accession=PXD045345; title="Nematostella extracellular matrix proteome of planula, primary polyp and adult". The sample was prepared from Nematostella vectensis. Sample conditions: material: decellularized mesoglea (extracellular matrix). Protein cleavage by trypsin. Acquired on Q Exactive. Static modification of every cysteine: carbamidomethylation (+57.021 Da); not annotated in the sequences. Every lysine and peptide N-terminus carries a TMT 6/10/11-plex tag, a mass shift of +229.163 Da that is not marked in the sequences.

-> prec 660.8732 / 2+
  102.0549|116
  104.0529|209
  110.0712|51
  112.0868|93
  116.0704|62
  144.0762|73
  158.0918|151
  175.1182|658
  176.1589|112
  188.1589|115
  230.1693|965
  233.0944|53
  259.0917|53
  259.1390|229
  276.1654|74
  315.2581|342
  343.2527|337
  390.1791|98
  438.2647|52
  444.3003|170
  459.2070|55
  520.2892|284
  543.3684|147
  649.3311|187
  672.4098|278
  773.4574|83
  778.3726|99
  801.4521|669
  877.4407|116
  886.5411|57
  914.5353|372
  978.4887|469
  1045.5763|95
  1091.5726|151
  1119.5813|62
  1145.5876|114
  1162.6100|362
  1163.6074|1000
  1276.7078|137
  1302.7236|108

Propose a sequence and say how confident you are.
ITVEELMTR
Est. probability: 0.99

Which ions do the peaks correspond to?
175.12 y1, 276.17 y2, 520.29 y4, 649.33 y5, 778.37 y6, 877.44 y7, 978.49 y8, 343.25 b1, 444.30 b2, 543.37 b3, 672.41 b4, 801.45 b5, 914.54 b6, 1045.58 b7, 158.09 y1-NH3, 259.14 y2-NH3, 390.18 y3-NH3, 315.26 a1, 773.46 a5, 886.54 a6, 233.09 internal MT, 259.09 internal EE, 459.21 internal TVEE, 102.05 imm(E), 104.05 imm(M), 112.09 imm(R-NH3), 230.17 tag ion

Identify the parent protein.
Sodium/potassium-transporting ATPase subunit alpha (NEMVEDRAFT_v1g186331, A7S6M1), residues 74 to 82.